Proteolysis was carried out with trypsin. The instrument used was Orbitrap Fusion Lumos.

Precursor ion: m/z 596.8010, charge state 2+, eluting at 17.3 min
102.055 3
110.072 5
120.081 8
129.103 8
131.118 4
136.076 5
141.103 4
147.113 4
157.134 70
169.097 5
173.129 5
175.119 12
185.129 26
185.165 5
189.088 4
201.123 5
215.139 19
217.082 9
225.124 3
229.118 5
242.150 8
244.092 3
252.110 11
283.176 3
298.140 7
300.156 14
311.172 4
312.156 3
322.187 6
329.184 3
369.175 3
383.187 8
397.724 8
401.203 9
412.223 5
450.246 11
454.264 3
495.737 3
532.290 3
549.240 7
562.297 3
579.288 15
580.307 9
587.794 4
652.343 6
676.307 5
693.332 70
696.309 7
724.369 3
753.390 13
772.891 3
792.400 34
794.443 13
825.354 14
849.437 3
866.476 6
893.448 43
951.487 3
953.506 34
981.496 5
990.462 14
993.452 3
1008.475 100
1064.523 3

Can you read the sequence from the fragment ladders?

The precursor, m/z 596.8010 with charge state 2+, has neutral mass 1191.587 Da.

With water plus a proton (19.018) as the starting point, the y ladder from the C-terminus reads:
y1 175.119: +156.101 = R
y2 322.187: +147.068 = F
y3 450.246: +128.059 = Q
y4 579.288: +129.042 = E
y5 693.332: +114.044 = N
y6 792.400: +99.068 = V
y7 893.448: +101.048 = T
y8 1008.475: +115.027 = D
Last y -> MH+ (whole peptide): 184.12 = possibly A + L/I (order not shown)

The b ions, taken from the N-terminus, build up from a proton (1.007):
b2 185.129: +184.122 = possibly A + L/I (order not shown)
b3 300.156: +115.027 = D
b4 401.203: +101.047 = T

That gives [184.122 Da]DTVNEQFR; these steps do not settle the rest.

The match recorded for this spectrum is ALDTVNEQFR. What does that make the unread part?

184.122 = AL (calculated 184.121)
Calculated mass 1191.588 Da; observed 1191.587 Da.

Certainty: 0.99
Peaks accounted for:
102.06,imm(E)
120.08,imm(F)
157.13,a2
173.13,internal-TV-CO
175.12,y1
185.13,b2
189.09,internal-DT-CO
201.12,internal-TV
217.08,internal-DT
229.12,internal-LD
244.09,internal-NE
300.16,b3
322.19,y2
401.20,b4
450.25,y3
495.74,y8-H2O++
579.29,y4
587.79,parent-H2O++
676.31,y5-NH3
693.33,y5
792.40,y6
893.45,y7
990.46,y8-H2O
1008.48,y8